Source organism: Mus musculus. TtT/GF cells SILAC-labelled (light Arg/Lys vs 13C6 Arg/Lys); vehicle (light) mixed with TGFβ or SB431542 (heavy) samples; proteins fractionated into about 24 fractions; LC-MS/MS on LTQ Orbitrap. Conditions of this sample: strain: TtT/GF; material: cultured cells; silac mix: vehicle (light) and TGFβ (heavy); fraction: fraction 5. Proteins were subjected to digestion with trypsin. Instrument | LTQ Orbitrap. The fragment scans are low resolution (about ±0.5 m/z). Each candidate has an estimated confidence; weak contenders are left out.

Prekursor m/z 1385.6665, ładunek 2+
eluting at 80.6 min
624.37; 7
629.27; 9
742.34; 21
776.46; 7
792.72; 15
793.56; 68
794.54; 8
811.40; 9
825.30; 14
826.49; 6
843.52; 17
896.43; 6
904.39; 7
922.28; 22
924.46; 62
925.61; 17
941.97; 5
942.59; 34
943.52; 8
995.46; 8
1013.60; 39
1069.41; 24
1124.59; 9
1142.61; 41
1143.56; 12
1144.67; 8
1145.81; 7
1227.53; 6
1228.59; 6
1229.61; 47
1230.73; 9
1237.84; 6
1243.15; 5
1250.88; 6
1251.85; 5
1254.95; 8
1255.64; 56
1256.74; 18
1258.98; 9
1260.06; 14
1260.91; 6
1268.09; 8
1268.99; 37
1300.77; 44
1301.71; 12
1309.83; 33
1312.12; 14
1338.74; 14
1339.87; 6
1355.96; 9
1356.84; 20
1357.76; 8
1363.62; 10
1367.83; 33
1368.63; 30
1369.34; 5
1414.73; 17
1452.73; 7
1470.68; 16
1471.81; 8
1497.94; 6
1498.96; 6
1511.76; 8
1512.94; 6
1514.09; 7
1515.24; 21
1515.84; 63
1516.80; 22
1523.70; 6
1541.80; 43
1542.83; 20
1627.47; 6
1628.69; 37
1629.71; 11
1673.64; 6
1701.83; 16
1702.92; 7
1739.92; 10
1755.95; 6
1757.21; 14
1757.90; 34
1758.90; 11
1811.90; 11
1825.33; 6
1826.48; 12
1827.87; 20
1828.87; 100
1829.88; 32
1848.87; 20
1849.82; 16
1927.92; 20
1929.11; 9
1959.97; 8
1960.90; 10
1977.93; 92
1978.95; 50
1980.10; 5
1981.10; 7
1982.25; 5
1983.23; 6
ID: AYHEQLTVAEITNAC(+57.02)FEPANQMVK(+6.02) - near certain, 99%
Modifications: carbamidomethylation on C15 and a heavy SILAC label on K24
Chemical formula: C114[13C]6H186N32O39S2
Monoisotopic mass: 2769.3198 Da
Precursor error: -0.5 ppm
Share of listed intensity explained: 78%
Neutral mass: 2769.318 Da
Peak annotations: y7+ at 793.56, y8+ +E at 922.28, y9+ +F at 1069.41, y10+ +C(+57.02) at 1229.61, y11+ +A at 1300.77, y12+ +N at 1414.73, y13+ +T at 1515.84, y14+ +I at 1628.69, y15+ +E at 1757.90, y16+ +A at 1828.87, y17+ +V at 1927.92, y22++ at 1268.99, b5+ at 629.27, b6+ +L at 742.34, b7+ +T at 843.52, b8+ +V at 942.59, b9+ +A at 1013.60, b10+ +E at 1142.61, b11+ +I at 1255.64, b12+ +T at 1356.84, b13+ +N at 1470.68, b14+ +A at 1541.80, b15+ +C(+57.02) at 1701.83, b16+ +F at 1848.87, b17+ +E at 1977.93, b23++ at 1309.83, y7-NH3+ at 776.46, y8-H2O+ at 904.39, y15-H2O+ at 1739.92, y16-NH3+ at 1811.90, b7-H2O+ at 825.30, b8-H2O+ at 924.46, b9-H2O+ at 995.46, b10-H2O+ at 1124.59, b11-H2O+ at 1237.84, b12-H2O+ at 1338.74, b13-H2O+ at 1452.73, b14-H2O+ at 1523.70, b17-H2O+ at 1959.97, a11+ at 1227.53, y7+ 13C at 794.54, b8+ 13C at 943.52, b10+ 13C at 1143.56, y10+ 13C at 1230.73, b11+ 13C at 1256.74, y11+ 13C at 1301.71, b12-H2O+ 13C at 1339.87, b12+ 13C at 1357.76, b13+ 13C at 1471.81, y13+ 13C at 1516.80, b14+ 13C at 1542.83, y14+ 13C at 1629.71, b15+ 13C at 1702.92, y15+ 13C at 1758.90, y16+ 13C at 1829.88, b16+ 13C at 1849.82, y17+ 13C at 1929.11, b17+ 13C at 1978.95